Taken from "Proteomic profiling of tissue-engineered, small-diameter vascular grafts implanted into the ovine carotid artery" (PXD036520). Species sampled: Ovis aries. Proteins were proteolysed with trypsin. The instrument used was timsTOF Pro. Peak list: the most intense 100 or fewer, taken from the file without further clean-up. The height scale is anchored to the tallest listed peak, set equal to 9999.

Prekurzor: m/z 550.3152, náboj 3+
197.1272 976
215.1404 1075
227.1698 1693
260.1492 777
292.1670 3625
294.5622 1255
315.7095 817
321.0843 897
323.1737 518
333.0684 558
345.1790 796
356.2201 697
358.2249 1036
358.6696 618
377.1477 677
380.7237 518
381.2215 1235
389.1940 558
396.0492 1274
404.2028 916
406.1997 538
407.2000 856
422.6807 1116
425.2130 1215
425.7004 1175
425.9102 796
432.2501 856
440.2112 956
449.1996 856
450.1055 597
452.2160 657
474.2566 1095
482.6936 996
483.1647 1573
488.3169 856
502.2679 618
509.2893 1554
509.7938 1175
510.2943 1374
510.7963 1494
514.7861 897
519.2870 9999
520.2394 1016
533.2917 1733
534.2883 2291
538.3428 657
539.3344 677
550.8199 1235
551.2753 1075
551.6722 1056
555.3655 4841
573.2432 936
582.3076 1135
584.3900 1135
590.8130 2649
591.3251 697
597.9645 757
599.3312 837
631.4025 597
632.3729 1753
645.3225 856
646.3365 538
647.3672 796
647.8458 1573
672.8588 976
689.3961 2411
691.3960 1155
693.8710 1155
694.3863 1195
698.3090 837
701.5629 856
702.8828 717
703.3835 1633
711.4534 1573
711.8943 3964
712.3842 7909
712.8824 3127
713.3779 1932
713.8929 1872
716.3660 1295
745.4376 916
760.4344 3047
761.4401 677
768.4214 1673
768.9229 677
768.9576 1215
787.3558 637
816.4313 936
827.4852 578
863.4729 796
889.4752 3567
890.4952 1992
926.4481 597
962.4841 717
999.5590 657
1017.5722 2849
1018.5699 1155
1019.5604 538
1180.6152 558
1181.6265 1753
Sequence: LIELYKEAGISKER
Confidence: 99%
Runners-up: n/a
PTMs: none; Formula: C74H125N19O23; Error: +2.5 ppm; Measured neutral mass: 1647.924 Da; Order not shown by the fragments: K12-R14
Labelled peaks: y4++ = 260.1492 | int. SKE = 345.1790 | b3 = 356.2201 | y7++ = 380.7237 | int. ELY = 406.1997 | y3 = 432.2501 | y4-NH3 = 502.2679 | b9++ = 509.2893 | b9++ isotope = 509.7938 | b9++ 2nd isotope = 510.2943 | b9++ 3rd isotope = 510.7963 | y4 = 519.2870 | y10-NH3++ = 582.3076 | y10++ = 590.8130 | b5 = 632.3729 | y11++ = 647.3672 | y6 = 689.3961 | y12-H2O++ = 702.8828 | y12-NH3++ = 703.3835 | y12++ = 711.8943 | y7 = 760.4344 | y7 isotope = 761.4401 | y13++ = 768.4214 | y13++ isotope = 768.9229 | y8 = 889.4752 | b9-H2O = 999.5590 | b9 = 1017.5722 | b9 isotope = 1018.5699 | y10 = 1180.6152